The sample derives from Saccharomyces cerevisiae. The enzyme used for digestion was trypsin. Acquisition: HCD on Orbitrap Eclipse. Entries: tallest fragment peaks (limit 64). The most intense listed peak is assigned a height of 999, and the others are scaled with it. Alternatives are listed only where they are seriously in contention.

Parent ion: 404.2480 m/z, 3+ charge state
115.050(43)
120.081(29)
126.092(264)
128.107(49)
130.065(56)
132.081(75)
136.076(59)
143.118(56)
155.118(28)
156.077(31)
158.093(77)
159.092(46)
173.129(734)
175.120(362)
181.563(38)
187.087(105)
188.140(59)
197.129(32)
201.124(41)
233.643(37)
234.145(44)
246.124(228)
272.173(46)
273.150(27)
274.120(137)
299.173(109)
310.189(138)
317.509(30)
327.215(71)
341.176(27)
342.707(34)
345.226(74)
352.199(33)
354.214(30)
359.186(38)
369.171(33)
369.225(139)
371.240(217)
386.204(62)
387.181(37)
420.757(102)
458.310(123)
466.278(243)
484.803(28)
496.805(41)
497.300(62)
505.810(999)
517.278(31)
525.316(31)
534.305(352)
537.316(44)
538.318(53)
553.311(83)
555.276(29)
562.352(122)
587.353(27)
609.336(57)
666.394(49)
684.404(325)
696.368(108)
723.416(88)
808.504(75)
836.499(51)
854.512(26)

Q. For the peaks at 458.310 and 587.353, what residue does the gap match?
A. The residue mass of glutamate (E) is 129.043, which matches the gap of 129.043.

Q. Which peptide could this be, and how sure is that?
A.
1. SIK[Acetyl]RPELGLR (0.99)

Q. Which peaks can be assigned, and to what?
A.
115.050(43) unknown
120.081(29) unknown
126.092(264) imm(K(ac)-17)
128.107(49) unknown
130.065(56) unknown
132.081(75) unknown
136.076(59) unknown
143.118(56) imm(K(ac))
155.118(28) unknown
156.077(31) unknown
158.093(77) y1-17
159.092(46) unknown
173.129(734) a2
175.120(362) y1
181.563(38) unknown
187.087(105) unknown
188.140(59) unknown
197.129(32) unknown
201.124(41) b2
233.643(37) unknown
234.145(44) unknown
246.124(228) unknown
272.173(46) unknown
273.150(27) unknown
274.120(137) unknown
299.173(109) unknown
310.189(138) unknown
317.509(30) unknown
327.215(71) y3-18
341.176(27) unknown
342.707(34) y6^2
345.226(74) y3
352.199(33) unknown
354.214(30) unknown
359.186(38) unknown
369.171(33) unknown
369.225(139) unknown
371.240(217) unknown
386.204(62) unknown
387.181(37) unknown
420.757(102) y7^2
458.310(123) y4
466.278(243) unknown
484.803(28) unknown
496.805(41) y8-18^2
497.300(62) y8-17^2
505.810(999) y8^2
517.278(31) unknown
525.316(31) unknown
534.305(352) unknown
537.316(44) unknown
538.318(53) unknown
553.311(83) int K[Acetyl]RPE
555.276(29) unknown
562.352(122) y9^2
587.353(27) y5
609.336(57) unknown
666.394(49) y6-18
684.404(325) y6
696.368(108) unknown
723.416(88) unknown
808.504(75) unknown
836.499(51) unknown
854.512(26) unknown

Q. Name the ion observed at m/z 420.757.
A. The signal at m/z 420.757 corresponds to y7^2, namely the last 7 residues (RPELGLR), charge 2+.

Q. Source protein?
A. Dolichyl-diphosphooligosaccharide--protein glycosyltransferase subunit STT3 (STT3, P39007), residues 708 to 717.

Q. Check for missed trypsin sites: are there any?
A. No.